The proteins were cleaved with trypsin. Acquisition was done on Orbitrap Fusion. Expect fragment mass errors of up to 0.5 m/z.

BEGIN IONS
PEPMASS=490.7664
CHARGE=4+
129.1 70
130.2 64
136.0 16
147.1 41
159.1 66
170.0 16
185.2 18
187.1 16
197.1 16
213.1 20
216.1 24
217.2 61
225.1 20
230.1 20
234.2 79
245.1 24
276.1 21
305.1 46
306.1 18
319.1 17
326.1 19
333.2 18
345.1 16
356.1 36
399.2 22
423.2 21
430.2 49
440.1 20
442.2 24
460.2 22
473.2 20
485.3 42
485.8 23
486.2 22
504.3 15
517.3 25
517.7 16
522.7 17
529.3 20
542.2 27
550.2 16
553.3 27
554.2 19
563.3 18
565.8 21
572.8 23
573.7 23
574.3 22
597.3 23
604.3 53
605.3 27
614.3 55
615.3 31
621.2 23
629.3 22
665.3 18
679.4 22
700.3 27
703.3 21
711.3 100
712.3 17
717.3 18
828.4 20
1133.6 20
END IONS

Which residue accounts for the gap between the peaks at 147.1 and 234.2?
For a gap of 87.1, the match is serine (S), with residue mass 87.0.

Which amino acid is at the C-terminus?
Lysine, K.

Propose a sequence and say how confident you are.
ITSHNFKPFGQVIWASK - 0.99

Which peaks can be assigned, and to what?
mz,ion
147.1,y_1
234.2,y_2
305.1,y_3
604.3,y_5
703.3,y_6
553.3,b_5
700.3,b_6
565.8,b_10++
629.3,b_11++
129.1,y_1-H2O
216.1,y_2-H2O
473.2,y_4-H2O
197.1,b_2-H2O
187.1,a_2
828.4,b_7 or b_14++
159.1,imm W
605.3,y_5 isotope

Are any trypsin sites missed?
No.

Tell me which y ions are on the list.
y1, y2, y3, y5 and y6.

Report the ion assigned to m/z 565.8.
The peak at m/z 565.8 comes from b_10++, that is, the first 10 residues (ITSHNFKPFG), charge 2+.